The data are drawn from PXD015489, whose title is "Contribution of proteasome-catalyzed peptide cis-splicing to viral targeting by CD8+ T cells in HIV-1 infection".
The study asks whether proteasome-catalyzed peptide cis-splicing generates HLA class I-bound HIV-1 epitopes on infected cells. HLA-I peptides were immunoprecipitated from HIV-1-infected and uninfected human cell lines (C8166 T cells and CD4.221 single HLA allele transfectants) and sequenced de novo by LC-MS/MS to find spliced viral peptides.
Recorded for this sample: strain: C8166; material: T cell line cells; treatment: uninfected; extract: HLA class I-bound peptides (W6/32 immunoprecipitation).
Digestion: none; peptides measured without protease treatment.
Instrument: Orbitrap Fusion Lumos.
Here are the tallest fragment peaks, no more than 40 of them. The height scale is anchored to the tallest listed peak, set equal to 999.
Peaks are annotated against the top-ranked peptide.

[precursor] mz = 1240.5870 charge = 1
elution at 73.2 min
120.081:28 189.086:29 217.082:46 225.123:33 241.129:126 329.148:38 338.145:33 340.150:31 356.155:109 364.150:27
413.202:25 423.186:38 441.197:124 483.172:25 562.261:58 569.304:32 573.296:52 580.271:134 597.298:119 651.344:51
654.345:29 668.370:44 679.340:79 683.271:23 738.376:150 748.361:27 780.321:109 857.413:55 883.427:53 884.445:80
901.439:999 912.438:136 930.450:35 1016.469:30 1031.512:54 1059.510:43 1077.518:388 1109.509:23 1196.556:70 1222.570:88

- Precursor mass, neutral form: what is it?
  1239.580 Da, i.e. (m/z − 1.00728) × 1.

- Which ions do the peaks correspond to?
  imm F 120.081, internal DT-CO 189.086, internal DT 217.082, b(2) 225.123, y(2) 329.148, b(3) 340.150, internal SEF 364.150, a(4) 413.202, b(4) 441.197, a(5) 569.304, b(5)-NH3 580.271, b(5) 597.298, b(6)-NH3 679.340, y(7)-H2O 883.427, a(8) 884.445, y(7) 901.439, b(8) 912.438, y(8) 1016.469, a(9) 1031.512, b(9) 1059.510, precursor-H2O 1222.570

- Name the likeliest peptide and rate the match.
  [-17.0265]-QLDTRVSEFY
Probability correct: 99%

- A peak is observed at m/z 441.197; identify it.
  Ion: b(4). m/z: 441.197. Corresponds to the first 4 residues (QLDT), charge 1+.

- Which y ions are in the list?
  y2, y7 and y8.

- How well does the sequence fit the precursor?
  Expected m/z 1240.5844; deviation +2.1 ppm.